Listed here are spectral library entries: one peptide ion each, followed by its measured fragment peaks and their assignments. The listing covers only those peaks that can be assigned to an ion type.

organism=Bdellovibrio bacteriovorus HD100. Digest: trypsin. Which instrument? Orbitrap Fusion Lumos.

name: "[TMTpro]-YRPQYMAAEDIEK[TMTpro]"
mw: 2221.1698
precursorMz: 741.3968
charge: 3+
mzs: [305.214,416.735,425.245,451.320,468.277,498.266,572.300,572.804,580.362,599.304,607.351,607.820,624.380,643.337,693.445,707.860,765.371,765.872,808.482,821.916,832.465,886.435,937.519,995.518,1529.737,1530.737,1743.867,1744.872,1771.862,1772.870]
intensities: [105,116,69,382,58,110,87,96,402,71,124,137,55,182,283,158,904,999,173,91,166,196,87,100,348,373,68,109,71,151]
assignment: ["whole tag","b4-NH3 2+","b4 2+","y1","b1","b5-NH3 2+","b6 2+","b6 2+ iso1","y2","b7-NH3 2+","b2-NH3","b7 2+","b2","b8 2+","y3","b9 2+","b10 2+","b10 2+ iso1","y4","b11 2+","b4-NH3","b12 2+","y5","b5-NH3","b10","b10 iso1","a12","a12 iso1","b12","b12 iso1"]
How sure: 99%

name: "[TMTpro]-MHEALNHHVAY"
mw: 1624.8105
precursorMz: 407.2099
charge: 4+
mzs: [110.071,136.075,182.081,285.150,305.214,351.682,387.200,436.255,500.763,569.292,702.354,773.395,886.477,1000.518]
intensities: [999,277,206,93,255,194,220,193,225,205,40,64,69,225]
assignment: ["immonium H","immonium Y","y1","y7 3+","whole tag","b3 2+","b4 2+","b1","b6 2+","b7 2+","b3","b4","b5","b6"]
How sure: 99%